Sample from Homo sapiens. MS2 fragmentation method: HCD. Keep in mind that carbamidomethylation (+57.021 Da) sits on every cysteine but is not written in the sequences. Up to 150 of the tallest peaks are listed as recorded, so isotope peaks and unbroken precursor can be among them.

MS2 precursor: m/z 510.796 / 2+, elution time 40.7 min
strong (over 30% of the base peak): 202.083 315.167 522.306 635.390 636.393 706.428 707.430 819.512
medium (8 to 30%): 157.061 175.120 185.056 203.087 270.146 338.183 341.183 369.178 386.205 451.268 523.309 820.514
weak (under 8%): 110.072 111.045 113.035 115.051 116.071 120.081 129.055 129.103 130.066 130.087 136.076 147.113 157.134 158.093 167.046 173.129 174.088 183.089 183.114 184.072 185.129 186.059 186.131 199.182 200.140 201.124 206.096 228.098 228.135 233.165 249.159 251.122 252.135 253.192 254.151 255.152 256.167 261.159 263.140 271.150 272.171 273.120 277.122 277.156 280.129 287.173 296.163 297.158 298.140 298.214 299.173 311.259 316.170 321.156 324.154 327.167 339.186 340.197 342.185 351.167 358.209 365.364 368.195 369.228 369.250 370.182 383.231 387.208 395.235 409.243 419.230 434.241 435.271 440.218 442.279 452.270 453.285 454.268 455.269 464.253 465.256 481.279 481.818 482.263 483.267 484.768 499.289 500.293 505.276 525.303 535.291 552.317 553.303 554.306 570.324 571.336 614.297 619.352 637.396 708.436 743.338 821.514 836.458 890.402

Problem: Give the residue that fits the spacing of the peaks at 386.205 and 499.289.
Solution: The observed gap, 113.084, agrees with the residue mass of leucine or isoleucine (L/I), 113.084.

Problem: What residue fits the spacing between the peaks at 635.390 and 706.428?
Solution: The step is 71.038; alanine (A) has residue mass 71.037 and matches it.

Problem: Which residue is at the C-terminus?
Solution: Arginine, R.

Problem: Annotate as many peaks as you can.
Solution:
- 175.120: y1 +R
- 338.183: y2 +Y
- 451.268: y3 +L
- 522.306: y4 +A
- 635.390: y5 +L
- 706.428: y6 +A
- 819.512: y7 +L
- 202.083: b2 +SN
- 315.167: b3 +L
- 386.205: b4 +A
- 499.289: b5 +L
- 570.324: b6 +A
- 158.093: y1-NH3
- 321.156: y2-NH3
- 434.241: y3-NH3
- 505.276: y4-NH3
- 184.072: b2-H2O
- 185.056: b2-NH3
- 297.158: b3-H2O
- 298.140: b3-NH3
- 368.195: b4-H2O
- 369.178: b4-NH3
- 481.279: b5-H2O
- 482.263: b5-NH3
- 552.317: b6-H2O
- 553.303: b6-NH3
- 174.088: a2
- 287.173: a3
- 358.209: a4
- 157.134: int. LA-CO
- 185.129: int. LA
- 200.140: int. NL-CO
- 228.135: int. NL
- 249.159: int. LY-CO
- 256.167: int. ALA
- 277.156: int. LY
- 298.214: int. LAL
- 299.173: int. NLA
- 369.250: int. LALA
- 136.076: Y immonium
- 186.059: b2-NH3 isotope
- 186.131: int. LA isotope
- 203.087: b2 isotope
- 316.170: b3 isotope
- 339.186: y2 isotope
- 370.182: b4-NH3 isotope
- 387.208: b4 isotope
- 452.270: y3 isotope
- 483.267: b5-NH3 isotope
- 500.293: b5 isotope
- 523.309: y4 isotope
- 554.306: b6-NH3 isotope
- 636.393: y5 isotope
- 637.396: y5 2nd isotope
- 707.430: y6 isotope
- 708.436: y6 2nd isotope
- 820.514: y7 isotope
- 821.514: y7 2nd isotope

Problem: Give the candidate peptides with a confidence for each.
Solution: SNLALALYR - confident

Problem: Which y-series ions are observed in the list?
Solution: y1, y2, y3, y4, y5, y6 and y7.

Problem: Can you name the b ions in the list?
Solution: b2, b3, b4, b5 and b6.